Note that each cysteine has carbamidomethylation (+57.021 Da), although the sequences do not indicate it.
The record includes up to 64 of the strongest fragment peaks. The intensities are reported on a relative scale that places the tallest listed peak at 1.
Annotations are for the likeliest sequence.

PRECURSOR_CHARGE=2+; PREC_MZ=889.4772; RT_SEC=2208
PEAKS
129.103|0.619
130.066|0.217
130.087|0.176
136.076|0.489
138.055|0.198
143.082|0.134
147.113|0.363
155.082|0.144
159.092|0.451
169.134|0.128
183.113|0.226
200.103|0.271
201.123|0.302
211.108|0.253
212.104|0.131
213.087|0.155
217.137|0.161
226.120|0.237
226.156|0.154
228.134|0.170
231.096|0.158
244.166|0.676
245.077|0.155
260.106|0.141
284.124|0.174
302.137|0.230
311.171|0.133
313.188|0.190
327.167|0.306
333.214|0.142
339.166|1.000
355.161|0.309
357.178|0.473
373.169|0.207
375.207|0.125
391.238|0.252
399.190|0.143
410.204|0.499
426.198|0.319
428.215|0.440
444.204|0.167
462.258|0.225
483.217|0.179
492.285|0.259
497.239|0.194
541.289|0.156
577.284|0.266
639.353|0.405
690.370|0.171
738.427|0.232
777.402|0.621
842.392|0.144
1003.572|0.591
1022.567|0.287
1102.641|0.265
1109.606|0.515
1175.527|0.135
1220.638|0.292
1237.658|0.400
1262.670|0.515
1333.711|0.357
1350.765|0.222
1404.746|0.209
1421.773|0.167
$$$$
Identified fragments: y1 147.113; y2 244.166; y3 391.238; y4 492.285; y5 639.353; y6 738.427; y9 1022.567; y10 1109.606; y11 1237.658; y12 1350.765; y13 1421.773; b3 357.178; b4 428.215; b5 541.289; y1-H2O 129.103; y1-NH3 130.087; y2-H2O 226.156; y11-NH3 1220.638; y12-NH3 1333.711; y13-NH3 1404.746; b2-H2O 211.108; b3-H2O 339.166; b4-H2O 410.204; a2 201.123; int. QA 200.103; int. VQ 228.134; int. QAL 313.188
Shortlist:
1. EVQALQSGNIVFTFPK | near certain, 99%
Mods: none; Molecular formula: C82H128N20O24; Theoretical neutral mass: 1776.9410 Da; Error: -0.7 ppm; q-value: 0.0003; Measured neutral mass: 1776.940 Da; Order not shown by the fragments: E1-Q3, G8-I10

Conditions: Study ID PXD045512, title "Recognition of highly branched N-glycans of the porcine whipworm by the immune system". The sample comes from Trichuris suis. The study characterises N-glycans of the porcine whipworm Trichuris suis and tests their recognition by lectins, C-reactive protein and infected pig sera using a natural glycan microarray. The deposited LC-MS/MS run is a proteomic identification of a selected SDS-PAGE gel band from worm material. The enzyme used for digestion was trypsin. Run on Q Exactive.